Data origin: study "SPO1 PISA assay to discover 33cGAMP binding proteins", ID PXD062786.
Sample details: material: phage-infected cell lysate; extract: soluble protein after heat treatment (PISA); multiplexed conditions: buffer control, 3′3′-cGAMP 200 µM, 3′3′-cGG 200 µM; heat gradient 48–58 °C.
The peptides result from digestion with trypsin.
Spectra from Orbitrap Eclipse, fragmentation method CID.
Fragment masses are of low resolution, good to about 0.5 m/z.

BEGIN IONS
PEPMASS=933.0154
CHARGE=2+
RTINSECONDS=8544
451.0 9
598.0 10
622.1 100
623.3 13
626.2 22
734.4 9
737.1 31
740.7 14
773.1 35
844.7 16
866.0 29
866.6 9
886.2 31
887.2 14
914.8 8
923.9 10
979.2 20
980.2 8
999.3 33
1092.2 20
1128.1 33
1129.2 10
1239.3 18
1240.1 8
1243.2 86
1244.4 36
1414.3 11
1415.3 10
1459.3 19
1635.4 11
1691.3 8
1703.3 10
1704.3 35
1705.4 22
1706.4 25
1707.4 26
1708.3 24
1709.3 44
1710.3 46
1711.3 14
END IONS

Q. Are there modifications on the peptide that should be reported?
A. Yes, a TMTpro tag on the N-terminus and a TMTpro tag on K11.

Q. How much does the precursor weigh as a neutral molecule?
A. Subtract 1.00728 from the m/z and multiply the result by 2: 1864.016 Da.

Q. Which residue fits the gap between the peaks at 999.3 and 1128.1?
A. The difference is 128.8, which corresponds to glutamate (E), residue mass 129.0.

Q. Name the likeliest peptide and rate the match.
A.
  [+304.2071]-TGYFLLEDGNK[+304.2071]: 0.99

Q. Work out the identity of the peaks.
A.
y1: 451.0
a3: 598.0
y3: 622.1
y3 13C: 623.3
b3: 626.2
y4: 737.1
b4: 773.1
y5: 866.0
b5: 886.2
b5 13C: 887.2
parent-H2O++: 923.9
y6: 979.2
y6 13C: 980.2
b6: 999.3
y7: 1092.2
b7: 1128.1
b7 13C: 1129.2
y8: 1239.3
b8: 1243.2
b8 13C: 1244.4
b10: 1414.3
b10 13C: 1415.3
y10: 1459.3

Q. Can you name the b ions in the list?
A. b3, b4, b5, b6, b7, b8 and b10.

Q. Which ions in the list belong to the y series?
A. y1, y3, y4, y5, y6, y7, y8 and y10.